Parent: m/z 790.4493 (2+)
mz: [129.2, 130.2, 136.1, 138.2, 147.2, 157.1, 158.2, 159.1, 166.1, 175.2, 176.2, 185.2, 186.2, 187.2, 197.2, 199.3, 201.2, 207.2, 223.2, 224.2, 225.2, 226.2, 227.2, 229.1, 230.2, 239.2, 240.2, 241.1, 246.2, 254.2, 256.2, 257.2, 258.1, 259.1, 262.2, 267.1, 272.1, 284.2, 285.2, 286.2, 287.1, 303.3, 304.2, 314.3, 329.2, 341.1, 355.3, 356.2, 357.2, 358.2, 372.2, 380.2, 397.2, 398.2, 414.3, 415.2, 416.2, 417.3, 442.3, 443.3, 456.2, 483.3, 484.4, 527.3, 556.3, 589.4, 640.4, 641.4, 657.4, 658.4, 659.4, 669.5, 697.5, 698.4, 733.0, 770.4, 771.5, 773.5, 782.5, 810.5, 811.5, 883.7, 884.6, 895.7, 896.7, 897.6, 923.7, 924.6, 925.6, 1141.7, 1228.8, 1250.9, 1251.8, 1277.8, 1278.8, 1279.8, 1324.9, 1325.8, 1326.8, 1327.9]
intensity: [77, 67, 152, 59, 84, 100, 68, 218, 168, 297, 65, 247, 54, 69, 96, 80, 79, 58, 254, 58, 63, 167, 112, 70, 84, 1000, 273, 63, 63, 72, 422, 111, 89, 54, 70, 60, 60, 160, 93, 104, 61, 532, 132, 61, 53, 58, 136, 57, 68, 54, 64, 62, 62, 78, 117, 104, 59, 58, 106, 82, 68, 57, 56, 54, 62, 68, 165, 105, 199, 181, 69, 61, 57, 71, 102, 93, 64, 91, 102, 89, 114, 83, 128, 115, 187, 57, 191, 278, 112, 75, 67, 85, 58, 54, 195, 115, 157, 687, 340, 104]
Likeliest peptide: VRPSSGILLPQEQR (very high)
Modifications: none; Formula: C68H118N22O21; Calculated mass: 1578.8842 Da; Precursor mass error: -0.1 ppm; Explained intensity: 32%; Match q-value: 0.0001; Protein: Motile sperm domain-containing protein 2 (409739, A0A7M7TEZ2); Protein's organism: Apis mellifera; Neutral mass: 1578.884 Da
Fragment ions: 157.1 [y1-H2O], 175.2 [y1], 239.2 [b2-NH3], 256.2 [b2], 286.2 [y2-NH3], 303.3 [y2], 414.3 [y3-H2O], 442.3 [y7++], 527.3 [b5], 556.3 [a6], 640.4 [y5-NH3], 657.4 [y5], 669.5 [a7], 697.5 [b7], 770.4 [y6], 810.5 [b8], 883.7 [y7], 895.7 [a9], 923.7 [b9], 1277.8 [b12], 1324.9 [y12]

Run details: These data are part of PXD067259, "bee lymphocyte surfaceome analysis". organism=Apis mellifera. Experimental condition: material: hemocytes; extract: cell-surface tryptic shaving peptides. Cleaved with trypsin. Precursors were fragmented using HCD; instrument: Orbitrap Exploris 240. Expect fragment mass errors of up to 0.5 m/z.